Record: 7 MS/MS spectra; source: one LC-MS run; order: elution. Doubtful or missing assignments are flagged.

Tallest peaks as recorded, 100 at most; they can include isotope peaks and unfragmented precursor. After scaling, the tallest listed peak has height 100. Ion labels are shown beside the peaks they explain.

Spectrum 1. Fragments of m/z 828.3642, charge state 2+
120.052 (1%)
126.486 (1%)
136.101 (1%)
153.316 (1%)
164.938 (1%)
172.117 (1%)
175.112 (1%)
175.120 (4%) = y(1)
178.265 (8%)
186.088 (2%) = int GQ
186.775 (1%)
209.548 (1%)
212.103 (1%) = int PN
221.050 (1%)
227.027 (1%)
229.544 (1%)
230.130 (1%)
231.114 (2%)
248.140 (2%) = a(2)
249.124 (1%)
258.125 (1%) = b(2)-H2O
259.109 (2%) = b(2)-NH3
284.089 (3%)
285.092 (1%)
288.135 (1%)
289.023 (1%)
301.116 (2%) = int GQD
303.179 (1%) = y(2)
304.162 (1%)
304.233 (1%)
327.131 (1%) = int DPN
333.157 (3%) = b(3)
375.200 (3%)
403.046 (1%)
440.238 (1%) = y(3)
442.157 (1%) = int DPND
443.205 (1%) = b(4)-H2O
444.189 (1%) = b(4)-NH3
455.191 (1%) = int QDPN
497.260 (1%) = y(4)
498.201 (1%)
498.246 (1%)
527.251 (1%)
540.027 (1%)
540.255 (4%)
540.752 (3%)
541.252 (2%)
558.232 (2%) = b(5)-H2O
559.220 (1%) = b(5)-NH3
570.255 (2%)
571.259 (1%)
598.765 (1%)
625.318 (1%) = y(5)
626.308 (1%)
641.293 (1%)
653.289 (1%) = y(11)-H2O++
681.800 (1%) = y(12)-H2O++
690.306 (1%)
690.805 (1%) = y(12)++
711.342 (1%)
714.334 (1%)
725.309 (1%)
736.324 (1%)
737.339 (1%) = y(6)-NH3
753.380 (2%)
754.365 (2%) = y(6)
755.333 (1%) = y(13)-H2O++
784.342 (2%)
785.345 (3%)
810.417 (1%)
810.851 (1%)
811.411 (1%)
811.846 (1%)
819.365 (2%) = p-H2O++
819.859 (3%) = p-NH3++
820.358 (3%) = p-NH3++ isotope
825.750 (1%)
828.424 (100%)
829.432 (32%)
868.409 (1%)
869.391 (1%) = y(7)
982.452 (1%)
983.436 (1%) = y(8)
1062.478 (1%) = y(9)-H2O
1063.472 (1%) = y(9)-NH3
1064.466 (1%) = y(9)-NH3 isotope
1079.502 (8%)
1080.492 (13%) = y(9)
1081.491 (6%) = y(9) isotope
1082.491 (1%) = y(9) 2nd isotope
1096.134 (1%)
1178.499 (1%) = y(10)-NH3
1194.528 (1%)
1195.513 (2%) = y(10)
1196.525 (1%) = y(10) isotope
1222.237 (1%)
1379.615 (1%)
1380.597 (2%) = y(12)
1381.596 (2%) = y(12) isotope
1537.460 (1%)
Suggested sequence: QFGQDPNDQ[+0.9840]QGHQR, low, 55% / QFGQDPNDQQ[+0.9840]GHQR, very low, 35% / QFGQDPN[+0.9840]DQQGHQR, very low, 5%

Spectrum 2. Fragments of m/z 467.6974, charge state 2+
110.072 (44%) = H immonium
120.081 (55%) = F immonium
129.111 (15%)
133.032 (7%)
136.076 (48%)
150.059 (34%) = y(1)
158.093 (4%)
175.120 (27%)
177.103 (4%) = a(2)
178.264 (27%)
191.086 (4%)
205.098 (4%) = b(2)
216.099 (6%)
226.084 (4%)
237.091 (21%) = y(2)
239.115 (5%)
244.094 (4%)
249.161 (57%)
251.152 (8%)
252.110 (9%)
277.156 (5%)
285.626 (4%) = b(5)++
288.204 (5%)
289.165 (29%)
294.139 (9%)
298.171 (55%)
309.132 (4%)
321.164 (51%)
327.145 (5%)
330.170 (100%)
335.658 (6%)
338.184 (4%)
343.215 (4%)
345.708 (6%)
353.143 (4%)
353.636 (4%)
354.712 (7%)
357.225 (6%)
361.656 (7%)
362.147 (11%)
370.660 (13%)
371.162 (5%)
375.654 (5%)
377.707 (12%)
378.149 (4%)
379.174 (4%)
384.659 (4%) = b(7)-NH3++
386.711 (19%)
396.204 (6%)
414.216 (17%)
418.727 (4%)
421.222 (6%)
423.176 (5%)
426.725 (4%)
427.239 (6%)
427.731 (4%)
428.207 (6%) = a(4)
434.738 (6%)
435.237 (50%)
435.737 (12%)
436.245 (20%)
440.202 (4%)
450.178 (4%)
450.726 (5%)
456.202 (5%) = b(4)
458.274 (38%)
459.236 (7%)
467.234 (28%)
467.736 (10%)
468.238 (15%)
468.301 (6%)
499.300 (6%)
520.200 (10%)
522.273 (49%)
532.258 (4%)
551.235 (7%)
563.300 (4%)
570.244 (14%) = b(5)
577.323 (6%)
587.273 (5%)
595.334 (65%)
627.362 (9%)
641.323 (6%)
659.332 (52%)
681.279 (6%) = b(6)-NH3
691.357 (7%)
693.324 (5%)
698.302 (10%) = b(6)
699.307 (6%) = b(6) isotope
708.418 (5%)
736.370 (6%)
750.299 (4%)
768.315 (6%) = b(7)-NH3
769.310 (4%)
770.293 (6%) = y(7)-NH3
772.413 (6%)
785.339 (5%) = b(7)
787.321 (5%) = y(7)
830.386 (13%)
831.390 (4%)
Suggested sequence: FGNHNQSM, medium, 80%

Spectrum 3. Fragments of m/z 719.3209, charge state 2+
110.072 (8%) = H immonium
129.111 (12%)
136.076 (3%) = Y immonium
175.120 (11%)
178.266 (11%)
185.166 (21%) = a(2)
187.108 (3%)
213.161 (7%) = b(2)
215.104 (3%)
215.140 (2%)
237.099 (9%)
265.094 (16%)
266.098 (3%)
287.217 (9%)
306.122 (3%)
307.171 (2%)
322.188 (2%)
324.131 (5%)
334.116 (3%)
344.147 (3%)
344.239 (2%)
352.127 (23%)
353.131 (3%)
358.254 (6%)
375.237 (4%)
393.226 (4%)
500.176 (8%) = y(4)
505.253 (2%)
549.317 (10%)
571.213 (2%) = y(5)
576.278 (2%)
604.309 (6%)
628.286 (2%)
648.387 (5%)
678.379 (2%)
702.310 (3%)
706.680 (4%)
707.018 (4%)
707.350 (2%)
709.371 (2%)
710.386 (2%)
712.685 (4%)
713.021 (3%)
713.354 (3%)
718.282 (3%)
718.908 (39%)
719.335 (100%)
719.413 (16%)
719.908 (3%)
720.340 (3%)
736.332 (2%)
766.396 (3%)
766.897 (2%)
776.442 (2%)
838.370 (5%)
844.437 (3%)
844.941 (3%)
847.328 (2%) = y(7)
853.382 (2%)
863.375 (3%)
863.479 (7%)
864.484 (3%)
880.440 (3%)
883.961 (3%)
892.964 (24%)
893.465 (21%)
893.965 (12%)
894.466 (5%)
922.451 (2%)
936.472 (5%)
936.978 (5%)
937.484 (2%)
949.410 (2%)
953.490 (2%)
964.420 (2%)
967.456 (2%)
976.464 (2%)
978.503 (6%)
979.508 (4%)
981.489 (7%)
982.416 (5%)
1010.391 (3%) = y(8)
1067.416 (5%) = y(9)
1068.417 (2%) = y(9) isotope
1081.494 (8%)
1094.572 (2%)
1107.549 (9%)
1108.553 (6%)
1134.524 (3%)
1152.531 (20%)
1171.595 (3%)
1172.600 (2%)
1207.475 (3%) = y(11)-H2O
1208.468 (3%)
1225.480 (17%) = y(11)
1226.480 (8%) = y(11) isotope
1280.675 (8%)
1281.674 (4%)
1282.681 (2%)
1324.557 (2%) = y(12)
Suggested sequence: IVGTGYEFAHNDD, fairly high, 95%

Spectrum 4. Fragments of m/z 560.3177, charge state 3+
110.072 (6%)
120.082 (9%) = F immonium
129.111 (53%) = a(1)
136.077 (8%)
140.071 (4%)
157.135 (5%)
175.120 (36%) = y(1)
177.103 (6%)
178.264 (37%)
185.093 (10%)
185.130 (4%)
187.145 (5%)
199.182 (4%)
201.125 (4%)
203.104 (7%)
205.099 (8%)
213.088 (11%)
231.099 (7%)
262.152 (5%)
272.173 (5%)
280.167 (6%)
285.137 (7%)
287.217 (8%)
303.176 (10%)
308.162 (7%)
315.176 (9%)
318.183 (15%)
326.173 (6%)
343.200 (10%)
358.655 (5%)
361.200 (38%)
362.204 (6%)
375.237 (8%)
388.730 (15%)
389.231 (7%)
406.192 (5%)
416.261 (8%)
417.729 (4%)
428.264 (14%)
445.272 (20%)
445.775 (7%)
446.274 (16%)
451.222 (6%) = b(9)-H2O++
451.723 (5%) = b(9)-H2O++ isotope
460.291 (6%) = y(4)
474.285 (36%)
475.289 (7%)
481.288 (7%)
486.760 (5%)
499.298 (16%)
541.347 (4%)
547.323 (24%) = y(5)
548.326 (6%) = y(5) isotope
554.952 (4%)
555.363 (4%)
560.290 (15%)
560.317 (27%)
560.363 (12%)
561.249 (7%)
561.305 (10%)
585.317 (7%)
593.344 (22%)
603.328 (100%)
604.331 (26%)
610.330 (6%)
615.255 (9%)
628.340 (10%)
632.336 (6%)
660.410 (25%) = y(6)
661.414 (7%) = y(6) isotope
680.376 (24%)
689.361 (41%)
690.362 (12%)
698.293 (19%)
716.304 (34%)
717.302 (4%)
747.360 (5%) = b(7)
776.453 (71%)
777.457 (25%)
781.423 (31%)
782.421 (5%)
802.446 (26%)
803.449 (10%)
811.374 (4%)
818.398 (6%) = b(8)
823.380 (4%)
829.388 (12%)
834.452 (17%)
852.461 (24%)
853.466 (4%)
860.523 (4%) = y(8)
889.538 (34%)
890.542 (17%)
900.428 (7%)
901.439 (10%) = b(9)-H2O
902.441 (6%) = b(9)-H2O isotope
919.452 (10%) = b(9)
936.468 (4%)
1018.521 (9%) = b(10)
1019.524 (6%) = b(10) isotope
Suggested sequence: RPGFMTGATVLSTALR isolated at M+1, medium, 70%

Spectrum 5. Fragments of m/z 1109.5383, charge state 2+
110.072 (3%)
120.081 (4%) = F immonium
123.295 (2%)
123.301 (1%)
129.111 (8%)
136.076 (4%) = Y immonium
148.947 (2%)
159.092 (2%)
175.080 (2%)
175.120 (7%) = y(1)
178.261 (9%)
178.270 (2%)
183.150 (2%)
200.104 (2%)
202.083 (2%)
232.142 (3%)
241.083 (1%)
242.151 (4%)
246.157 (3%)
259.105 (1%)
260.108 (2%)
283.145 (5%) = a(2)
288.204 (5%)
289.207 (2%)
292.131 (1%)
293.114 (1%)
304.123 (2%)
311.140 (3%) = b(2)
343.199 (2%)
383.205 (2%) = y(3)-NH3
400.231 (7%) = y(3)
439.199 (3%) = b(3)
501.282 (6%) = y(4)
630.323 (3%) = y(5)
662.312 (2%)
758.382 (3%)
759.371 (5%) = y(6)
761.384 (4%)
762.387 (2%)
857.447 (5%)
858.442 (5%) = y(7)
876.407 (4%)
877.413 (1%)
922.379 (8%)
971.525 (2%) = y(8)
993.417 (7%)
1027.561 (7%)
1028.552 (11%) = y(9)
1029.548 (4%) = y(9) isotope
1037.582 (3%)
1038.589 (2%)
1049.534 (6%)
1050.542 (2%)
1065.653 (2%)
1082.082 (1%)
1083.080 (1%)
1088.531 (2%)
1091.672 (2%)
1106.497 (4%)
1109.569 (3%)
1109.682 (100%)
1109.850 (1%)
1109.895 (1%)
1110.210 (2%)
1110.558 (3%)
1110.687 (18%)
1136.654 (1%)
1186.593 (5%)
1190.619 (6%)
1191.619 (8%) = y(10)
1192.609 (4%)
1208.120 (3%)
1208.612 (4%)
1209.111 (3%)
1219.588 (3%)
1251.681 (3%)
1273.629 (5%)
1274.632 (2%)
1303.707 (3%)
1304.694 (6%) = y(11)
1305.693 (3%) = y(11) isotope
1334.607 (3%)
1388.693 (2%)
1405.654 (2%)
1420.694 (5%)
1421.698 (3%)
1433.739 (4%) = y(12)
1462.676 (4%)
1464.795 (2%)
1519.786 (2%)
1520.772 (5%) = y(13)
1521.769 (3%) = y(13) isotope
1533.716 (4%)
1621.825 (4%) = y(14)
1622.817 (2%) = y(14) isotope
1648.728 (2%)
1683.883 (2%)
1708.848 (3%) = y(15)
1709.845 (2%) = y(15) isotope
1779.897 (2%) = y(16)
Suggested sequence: FYQASTSELYGLVQ[+0.9840]ETPQR, high, 98%

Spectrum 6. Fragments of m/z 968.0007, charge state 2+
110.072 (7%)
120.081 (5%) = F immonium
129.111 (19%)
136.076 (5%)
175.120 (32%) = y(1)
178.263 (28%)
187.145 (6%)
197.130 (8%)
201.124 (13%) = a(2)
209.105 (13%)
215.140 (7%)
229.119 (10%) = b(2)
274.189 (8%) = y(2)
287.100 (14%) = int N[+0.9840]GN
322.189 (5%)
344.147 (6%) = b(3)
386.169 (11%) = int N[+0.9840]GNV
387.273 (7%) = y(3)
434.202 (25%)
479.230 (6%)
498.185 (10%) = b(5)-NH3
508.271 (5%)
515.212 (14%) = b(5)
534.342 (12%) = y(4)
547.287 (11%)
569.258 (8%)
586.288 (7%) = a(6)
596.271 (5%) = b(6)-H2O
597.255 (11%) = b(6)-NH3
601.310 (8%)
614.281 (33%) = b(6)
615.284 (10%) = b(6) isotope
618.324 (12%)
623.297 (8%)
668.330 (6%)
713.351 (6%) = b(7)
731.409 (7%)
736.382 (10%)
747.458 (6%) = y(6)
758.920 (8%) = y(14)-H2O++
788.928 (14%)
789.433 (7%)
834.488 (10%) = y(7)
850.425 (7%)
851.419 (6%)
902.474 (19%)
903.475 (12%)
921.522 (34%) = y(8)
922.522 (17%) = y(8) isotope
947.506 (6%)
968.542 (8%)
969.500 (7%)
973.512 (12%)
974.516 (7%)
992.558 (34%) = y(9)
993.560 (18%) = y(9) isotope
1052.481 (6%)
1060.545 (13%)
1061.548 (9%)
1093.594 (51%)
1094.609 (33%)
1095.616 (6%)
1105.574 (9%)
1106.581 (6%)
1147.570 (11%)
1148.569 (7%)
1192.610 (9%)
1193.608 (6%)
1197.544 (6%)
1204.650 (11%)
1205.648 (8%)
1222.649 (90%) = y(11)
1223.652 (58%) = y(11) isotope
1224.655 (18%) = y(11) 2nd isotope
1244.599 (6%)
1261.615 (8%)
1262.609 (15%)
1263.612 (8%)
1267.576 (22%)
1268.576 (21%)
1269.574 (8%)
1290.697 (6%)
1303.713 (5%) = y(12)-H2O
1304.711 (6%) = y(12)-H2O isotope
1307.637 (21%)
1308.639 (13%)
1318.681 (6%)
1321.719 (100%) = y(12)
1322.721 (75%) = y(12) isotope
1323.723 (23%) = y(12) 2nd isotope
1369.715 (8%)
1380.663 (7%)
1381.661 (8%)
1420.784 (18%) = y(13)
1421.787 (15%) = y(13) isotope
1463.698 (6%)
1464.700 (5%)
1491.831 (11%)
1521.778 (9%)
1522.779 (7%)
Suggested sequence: DLN[+0.9840]GNVVETASSNVFLVR, high, 99%

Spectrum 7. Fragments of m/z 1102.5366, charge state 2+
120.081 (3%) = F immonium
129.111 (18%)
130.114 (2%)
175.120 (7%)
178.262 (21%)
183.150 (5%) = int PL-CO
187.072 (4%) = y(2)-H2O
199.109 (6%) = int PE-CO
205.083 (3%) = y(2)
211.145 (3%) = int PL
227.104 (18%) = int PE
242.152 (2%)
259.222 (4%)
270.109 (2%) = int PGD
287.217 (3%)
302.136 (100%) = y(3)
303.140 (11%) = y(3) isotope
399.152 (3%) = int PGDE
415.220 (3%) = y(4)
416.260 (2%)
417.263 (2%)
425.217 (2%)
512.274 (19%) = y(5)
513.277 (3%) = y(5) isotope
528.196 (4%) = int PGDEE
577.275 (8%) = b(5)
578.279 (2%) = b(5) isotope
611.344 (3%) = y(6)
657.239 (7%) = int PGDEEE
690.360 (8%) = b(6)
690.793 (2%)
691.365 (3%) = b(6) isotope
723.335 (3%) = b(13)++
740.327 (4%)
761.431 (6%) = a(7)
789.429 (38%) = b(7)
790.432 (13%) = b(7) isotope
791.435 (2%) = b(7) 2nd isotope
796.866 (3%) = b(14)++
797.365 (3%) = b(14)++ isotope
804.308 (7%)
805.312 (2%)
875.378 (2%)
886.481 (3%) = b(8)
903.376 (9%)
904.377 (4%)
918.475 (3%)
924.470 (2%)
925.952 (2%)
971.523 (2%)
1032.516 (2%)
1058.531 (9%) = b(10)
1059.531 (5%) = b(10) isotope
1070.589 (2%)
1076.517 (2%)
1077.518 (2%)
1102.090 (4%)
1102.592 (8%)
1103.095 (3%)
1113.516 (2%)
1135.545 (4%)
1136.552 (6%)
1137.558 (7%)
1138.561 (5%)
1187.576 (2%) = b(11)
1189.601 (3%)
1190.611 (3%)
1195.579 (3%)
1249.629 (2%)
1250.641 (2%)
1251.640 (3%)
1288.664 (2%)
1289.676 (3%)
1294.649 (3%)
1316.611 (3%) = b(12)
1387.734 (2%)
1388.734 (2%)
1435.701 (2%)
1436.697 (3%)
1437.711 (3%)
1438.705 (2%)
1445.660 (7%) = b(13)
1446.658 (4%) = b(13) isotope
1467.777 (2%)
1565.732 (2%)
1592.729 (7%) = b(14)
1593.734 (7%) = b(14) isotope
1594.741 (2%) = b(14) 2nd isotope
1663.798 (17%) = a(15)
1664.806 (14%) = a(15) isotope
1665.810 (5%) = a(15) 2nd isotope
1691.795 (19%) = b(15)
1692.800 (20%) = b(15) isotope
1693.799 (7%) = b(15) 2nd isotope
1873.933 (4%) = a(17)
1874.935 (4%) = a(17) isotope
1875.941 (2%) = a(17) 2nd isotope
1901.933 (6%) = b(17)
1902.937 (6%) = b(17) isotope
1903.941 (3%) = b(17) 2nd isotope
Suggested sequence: TGRFDIVPGDEEEFVPLPEG isolated at M+1, high, 99%

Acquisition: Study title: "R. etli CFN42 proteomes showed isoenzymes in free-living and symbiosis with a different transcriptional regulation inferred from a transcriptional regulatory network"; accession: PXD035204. The sample derives from Rhizobium etli CFN 42. Sample conditions: strain: CFN42; material: bacteroids from root nodules; setting: symbiosis with Phaseolus vulgaris; time: 18 days post-inoculation. Proteolysis: trypsin. The fragmentation method was HCD, and the measurements were made on LTQ.